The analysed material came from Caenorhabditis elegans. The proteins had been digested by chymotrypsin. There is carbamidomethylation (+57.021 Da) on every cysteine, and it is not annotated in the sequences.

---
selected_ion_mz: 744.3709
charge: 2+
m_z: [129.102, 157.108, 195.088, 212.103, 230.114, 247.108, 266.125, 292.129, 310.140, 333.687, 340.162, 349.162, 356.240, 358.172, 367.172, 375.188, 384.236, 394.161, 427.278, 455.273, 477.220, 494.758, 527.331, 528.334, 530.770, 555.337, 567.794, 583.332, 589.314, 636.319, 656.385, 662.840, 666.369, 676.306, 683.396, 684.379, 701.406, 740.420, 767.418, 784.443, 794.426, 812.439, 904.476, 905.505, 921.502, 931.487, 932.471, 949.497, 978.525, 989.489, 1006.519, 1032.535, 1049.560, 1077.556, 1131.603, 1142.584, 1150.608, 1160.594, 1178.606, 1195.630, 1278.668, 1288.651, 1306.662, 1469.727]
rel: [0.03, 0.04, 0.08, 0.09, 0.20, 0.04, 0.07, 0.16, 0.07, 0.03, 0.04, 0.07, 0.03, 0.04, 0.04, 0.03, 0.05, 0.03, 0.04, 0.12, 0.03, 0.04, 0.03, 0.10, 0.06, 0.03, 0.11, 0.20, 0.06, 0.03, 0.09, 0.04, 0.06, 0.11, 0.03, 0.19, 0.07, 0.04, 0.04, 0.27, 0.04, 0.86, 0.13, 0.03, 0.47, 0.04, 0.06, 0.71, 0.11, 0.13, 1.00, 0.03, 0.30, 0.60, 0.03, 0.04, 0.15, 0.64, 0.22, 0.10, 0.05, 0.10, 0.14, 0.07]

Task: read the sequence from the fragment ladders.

The neutral mass of the precursor (m/z 744.3709, 2+) is 1486.727 Da.

b ions, from the N-terminus, starting at a proton (1.007):
b 384.236: +383.229 = a gap, not read here
b 455.273: +71.037 = A
b 583.332: +128.059 = Q
b 684.379: +101.047 = T
b 812.439: +128.060 = Q
b 949.497: +137.058 = H
b 1006.519: +57.022 = G
b 1077.556: +71.037 = A
b 1178.606: +101.050 = T
b 1306.662: +128.056 = Q
Difference between MH+ less water and the last b ion: 163.06 = Y

Together the steps give <383.229>AQTQHGATQY, with each open stretch written as its mass.

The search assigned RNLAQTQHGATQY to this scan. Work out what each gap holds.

RNL weighs 383.228, for the gap of 383.229.
The whole peptide comes to 1486.728 Da, against 1486.727 measured.

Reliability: very strong, 99%
What each peak is:
  1006.519 b9
  812.439 b7
  949.497 b8
  1160.594 b11-H2O
  1077.556 b10
  921.502 a8
  1049.560 a10
  784.443 a7
  1178.606 b11
  583.332 b5
  230.114 internal QT
  684.379 b6
  292.129 y2-H2O
  1150.608 a11
  1306.662 b12
  989.489 b9-NH3
  455.273 b4
  978.525 a9
  676.306 y6
  1288.651 b12-H2O
  212.103 internal QT-H2O
  656.385 a6
  195.088 internal HG
  310.140 y2
  349.162 internal TQH-H2O
  266.125 internal QH
  530.770 b10-NH3 2+
  666.369 b6-H2O
  932.471 b8-NH3
  384.236 b3
  1278.668 a12
  931.487 b8-H2O
  427.278 a4
  794.426 b7-H2O
  358.172 internal QTQ
  340.162 internal QTQ-H2O
  367.172 internal TQH
  494.758 b9-H2O 2+
  555.337 a5
  394.161 y3-NH3
  356.240 a3
  333.687 b6-H2O 2+